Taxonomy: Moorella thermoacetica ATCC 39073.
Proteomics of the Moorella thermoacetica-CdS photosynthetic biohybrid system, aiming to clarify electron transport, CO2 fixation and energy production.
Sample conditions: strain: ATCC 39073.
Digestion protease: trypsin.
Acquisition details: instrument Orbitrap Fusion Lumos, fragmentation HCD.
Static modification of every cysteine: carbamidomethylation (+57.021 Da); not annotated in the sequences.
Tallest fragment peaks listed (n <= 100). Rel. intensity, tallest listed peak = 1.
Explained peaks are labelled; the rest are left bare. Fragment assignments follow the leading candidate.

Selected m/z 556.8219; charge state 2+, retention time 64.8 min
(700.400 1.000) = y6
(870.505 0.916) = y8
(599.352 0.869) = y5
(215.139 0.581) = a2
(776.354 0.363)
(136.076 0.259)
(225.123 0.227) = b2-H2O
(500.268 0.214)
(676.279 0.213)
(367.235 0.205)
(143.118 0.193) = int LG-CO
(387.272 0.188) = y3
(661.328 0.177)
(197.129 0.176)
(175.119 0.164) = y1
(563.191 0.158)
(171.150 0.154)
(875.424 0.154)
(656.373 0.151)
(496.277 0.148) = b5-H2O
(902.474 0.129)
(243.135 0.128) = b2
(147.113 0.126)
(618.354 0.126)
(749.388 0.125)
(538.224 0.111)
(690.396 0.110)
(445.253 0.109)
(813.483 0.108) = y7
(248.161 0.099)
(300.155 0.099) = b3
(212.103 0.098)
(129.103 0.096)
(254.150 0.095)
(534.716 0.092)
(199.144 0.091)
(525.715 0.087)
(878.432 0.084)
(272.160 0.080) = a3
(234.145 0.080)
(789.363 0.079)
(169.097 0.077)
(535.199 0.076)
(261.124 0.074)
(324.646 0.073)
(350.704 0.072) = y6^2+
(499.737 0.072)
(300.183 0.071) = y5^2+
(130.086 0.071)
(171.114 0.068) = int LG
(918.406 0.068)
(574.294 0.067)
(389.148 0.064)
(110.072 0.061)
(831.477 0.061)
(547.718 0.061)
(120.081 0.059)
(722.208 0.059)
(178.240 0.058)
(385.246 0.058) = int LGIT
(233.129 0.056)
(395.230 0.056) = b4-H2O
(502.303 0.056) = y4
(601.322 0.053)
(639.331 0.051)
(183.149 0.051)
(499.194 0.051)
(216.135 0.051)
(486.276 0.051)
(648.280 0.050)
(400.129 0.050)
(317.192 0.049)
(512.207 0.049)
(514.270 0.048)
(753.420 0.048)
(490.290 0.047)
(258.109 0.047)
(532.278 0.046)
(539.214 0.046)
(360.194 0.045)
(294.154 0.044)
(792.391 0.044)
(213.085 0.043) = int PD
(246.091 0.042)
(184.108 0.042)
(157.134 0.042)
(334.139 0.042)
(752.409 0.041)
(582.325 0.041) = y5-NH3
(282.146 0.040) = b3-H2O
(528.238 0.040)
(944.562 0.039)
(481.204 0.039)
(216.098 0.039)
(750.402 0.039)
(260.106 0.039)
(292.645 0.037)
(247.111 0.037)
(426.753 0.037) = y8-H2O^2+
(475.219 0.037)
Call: ELGITPDLVR, probability 0.99
Theoretical neutral mass: 1111.6237 Da; Share of listed intensity explained: 45%; Bond coverage: 7 of 9; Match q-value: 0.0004
Apparently also in the isolation window: M(ox)DHYILEMQEITK (3+, m/z 556.27): y1 147.113, y2 248.161, b3 400.129, y4 490.290, b4 563.191, b5 676.279, y6 749.388, b6 789.363, y7 878.432, b7 918.406